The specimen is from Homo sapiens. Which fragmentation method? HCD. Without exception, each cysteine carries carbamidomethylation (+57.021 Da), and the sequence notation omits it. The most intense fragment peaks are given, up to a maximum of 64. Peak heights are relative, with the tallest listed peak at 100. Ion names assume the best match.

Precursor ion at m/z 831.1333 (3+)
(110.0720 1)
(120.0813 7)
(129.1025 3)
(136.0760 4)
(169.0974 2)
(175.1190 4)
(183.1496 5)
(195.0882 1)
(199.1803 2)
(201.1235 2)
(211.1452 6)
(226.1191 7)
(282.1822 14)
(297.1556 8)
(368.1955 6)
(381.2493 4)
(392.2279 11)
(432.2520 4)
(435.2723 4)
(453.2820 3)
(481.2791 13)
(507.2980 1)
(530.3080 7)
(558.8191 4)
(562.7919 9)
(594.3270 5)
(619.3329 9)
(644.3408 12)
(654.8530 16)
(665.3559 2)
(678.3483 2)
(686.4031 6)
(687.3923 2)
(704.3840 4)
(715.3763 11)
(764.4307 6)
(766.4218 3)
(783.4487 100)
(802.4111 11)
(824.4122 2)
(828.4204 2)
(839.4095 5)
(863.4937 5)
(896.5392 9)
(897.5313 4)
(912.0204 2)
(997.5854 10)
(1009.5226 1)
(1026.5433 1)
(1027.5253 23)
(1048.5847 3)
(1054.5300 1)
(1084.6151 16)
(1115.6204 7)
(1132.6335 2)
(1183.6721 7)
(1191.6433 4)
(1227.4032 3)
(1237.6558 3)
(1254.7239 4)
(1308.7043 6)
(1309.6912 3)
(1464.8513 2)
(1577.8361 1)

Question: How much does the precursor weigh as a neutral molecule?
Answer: It comes to 2490.378 Da, via (m/z − 1.00728) × 3.

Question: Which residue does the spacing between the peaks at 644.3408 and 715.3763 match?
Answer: Here the gap is 71.0355, a match for alanine (A) with its residue mass of 71.0371.

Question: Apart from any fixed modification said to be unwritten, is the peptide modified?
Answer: The answer is no.

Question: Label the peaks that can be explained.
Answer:
136.08,imm(Y)
169.10,b2
175.12,y1
183.15,internal PL-28
211.15,internal PL
226.12,internal PQ
282.18,internal PLA
297.16,b3
368.20,b4
381.25,internal PLAV
392.23,y8(2+)
453.28,a5
481.28,b5
530.31,y5
644.34,b6
686.40,y7
715.38,b7
766.42,y8-17
783.45,y8
802.41,b8
896.54,y9
997.59,y10
1009.52,b10-18
1027.53,b10
1084.62,y11
1183.67,y12
1237.66,b12
1254.72,y13
1308.70,b13
1464.85,y15
1577.84,b16-18

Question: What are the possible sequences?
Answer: PAQALYASPQPLAVSTLPGVGQVAR
ID confidence: 0.99

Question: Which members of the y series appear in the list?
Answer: y1, y5, y7, y8, y9, y10, y11, y12, y13 and y15.

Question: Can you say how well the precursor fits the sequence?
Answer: The expected m/z is 831.1271, making the error +7.5 ppm.

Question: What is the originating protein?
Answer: Kelch-like protein 29 (KLHL29, Q96CT2), residues 222 to 246.

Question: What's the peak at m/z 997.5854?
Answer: That peak, m/z 997.5854, is y10: the last 10 residues (TLPGVGQVAR), charge 1+.